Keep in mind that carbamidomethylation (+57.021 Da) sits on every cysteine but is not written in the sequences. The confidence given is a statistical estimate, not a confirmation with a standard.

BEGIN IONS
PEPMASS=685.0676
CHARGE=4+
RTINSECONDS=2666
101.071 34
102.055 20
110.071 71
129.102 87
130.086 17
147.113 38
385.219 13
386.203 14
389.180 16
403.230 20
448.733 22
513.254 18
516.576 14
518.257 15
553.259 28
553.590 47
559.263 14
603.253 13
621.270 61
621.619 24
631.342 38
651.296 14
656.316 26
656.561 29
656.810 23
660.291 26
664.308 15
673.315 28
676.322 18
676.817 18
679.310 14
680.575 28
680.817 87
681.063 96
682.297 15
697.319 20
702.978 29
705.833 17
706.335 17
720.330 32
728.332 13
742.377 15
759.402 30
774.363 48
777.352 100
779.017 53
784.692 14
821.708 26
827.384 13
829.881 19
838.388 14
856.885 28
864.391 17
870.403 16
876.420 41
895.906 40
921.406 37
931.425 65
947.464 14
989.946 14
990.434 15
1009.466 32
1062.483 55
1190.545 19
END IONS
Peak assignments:
| m/z | ion |
|---|---|
| 147.113 | y1 +K |
| 403.230 | y3 +QQ |
| 518.257 | y4 +D |
| 631.342 | y5 +L |
| 759.402 | y6 +Q |
| 448.733 | y7(2+) +H |
| 513.254 | y8(2+) +E |
| 705.833 | y11(2+) +QQE |
| 774.363 | y12(2+) +H |
| 516.576 | y12(3+) |
| 838.388 | y13(2+) +Q |
| 559.263 | y13(3+) |
| 895.906 | y14(2+) +D |
| 931.425 | y15(2+) +A |
| 1009.466 | y17(2+) +GV |
| 673.315 | y17(3+) |
| 706.335 | y18(3+) +V |
| 656.316 | y22(4+) |
| 720.330 | b6 |
| 777.352 | b7 +G |
| 389.180 | b7(2+) |
| 876.420 | b8 +V |
| 947.464 | b9 +A |
| 1062.483 | b10 +D |
| 1190.545 | b11 +Q |
| 664.308 | b12(2+) +H |
| 728.332 | b13(2+) +Q |
| 856.885 | b15(2+) +QE |
| 921.406 | b16(2+) +E |
| 660.291 | b17(3+) +H |
| 702.978 | b18(3+) +Q |
| 779.017 | b20(3+) +LD |
| 821.708 | b21(3+) +Q |
| 864.391 | b22(3+) +Q |
| 129.102 | y1-H2O |
| 130.086 | y1-NH3 |
| 385.219 | y3-H2O |
| 386.203 | y3-NH3 |
| 742.377 | y6-NH3 |
| 697.319 | y11-NH3(2+) |
| 829.881 | y13-NH3(2+) |
| 603.253 | b5-H2O |
| 680.817 | prec-NH3(4+) |
| 101.071 | imm Q |
| 102.055 | imm E |
| 110.071 | imm H |
| 656.561 | y22(4+)+i |
| 656.810 | y22(4+)+2i |
| 681.063 | prec-NH3(4+)+i |
Putative IDs:
1) DRDFSVGVADQHQQEEHQLDQQK	0.99
Modifications: none
Calculated mass: 2736.2488 Da
Share of listed intensity explained: 82%
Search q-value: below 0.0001
Precursor neutral mass: 2736.241 Da
Residues the ladder does not order: R2-S5, Q14-E15

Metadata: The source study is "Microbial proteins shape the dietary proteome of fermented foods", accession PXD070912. The protein sample was treated with trypsin for digestion. Precursors were fragmented using HCD; instrument: Orbitrap Exploris 480.